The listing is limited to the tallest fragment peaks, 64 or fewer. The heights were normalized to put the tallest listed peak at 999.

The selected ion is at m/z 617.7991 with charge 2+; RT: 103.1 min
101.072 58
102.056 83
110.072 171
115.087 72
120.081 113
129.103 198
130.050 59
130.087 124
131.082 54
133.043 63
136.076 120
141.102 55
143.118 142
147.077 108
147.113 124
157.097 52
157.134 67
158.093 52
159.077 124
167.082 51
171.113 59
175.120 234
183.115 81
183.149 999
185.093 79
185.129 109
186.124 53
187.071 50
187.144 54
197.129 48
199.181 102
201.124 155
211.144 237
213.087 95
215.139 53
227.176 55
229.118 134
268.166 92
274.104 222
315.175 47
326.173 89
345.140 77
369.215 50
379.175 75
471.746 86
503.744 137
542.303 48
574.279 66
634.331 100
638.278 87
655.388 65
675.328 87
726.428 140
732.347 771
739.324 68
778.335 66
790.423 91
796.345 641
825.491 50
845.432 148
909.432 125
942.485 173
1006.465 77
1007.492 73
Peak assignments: immonium C(cam) = 133.043 | y1-NH3 = 158.093 | y1 = 175.120 | a2 = 201.124 | b2 = 229.118 | PIG internal = 268.166 | b3 = 326.173 | PIGT internal = 369.215 | y3 = 379.175 | y9-CH4SO 2+ = 471.746 | y9 2+ = 503.744 | y5-CH4SO = 574.279 | y5 = 638.278 | y6-CH4SO = 675.328 | y7-CH4SO = 732.347 | y6 = 739.324 | y7-H2O = 778.335 | y7 = 796.345 | y8-CH4SO = 845.432 | y8 = 909.432 | y9-CH4SO = 942.485 | y9 = 1006.465
Ranked matches:
* IDPIGTC(+57.02)VGM(+15.99)R (confident, 99%)
Modified residues: carbamidomethylation on C7 and oxidation on M10; Theoretical neutral mass: 1233.5846 Da; Share of listed intensity explained: 42%; Cleavages seen: 7 of 10; Protein: Transcription termination/antitermination protein NusA (nusA, A0ABR4RBE2)

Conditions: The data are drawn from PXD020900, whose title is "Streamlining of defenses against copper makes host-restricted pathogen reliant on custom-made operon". Sampled organism(s): Bordetella bronchiseptica. Sample details: material: cells; medium: Stainer-Scholte medium. Enzymatic digestion was performed using trypsin. What were the spectra measured on? Q Exactive.